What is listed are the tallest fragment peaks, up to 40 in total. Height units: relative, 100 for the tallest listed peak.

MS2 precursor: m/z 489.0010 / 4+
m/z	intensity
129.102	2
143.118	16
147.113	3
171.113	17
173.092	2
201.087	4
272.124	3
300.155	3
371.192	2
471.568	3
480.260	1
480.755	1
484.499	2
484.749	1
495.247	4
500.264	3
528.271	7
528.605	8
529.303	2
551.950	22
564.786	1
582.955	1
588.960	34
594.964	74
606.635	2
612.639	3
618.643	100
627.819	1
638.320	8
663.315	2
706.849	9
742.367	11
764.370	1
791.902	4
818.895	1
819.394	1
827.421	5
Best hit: VAEAVAHFEAQRDSPPTK
P(correct): 99%
Molecular formula: C85H133N25O28; Calculated mass: 1951.9752 Da; Mass error: -0.2 ppm
Labelled peaks: 147.113 -> y(1) +K | 529.303 -> y(5) | 500.264 -> y(9)^2+ | 564.786 -> y(10)^2+ +E | 638.320 -> y(11)^2+ +F | 706.849 -> y(12)^2+ +H | 471.568 -> y(12)^3+ | 742.367 -> y(13)^2+ +A | 495.247 -> y(13)^3+ | 791.902 -> y(14)^2+ +V | 528.271 -> y(14)^3+ | 827.421 -> y(15)^2+ +A | 551.950 -> y(15)^3+ | 594.964 -> y(16)^3+ +E | 618.643 -> y(17)^3+ +A | 171.113 -> b(2) +VA | 300.155 -> b(3) +E | 371.192 -> b(4) +A | 129.102 -> y(1)-H2O | 143.118 -> a(2) | 484.499 -> parent-H2O^4+ | 484.749 -> parent-NH3^4+ | 173.092 -> internal-AE-CO | 201.087 -> internal-AE | 272.124 -> internal-AEA | 528.605 -> y(14)^3+ M+1

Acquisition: Recorded for this sample: run type: standard. Ion dissociation was performed by HCD. Source: synthetic peptides.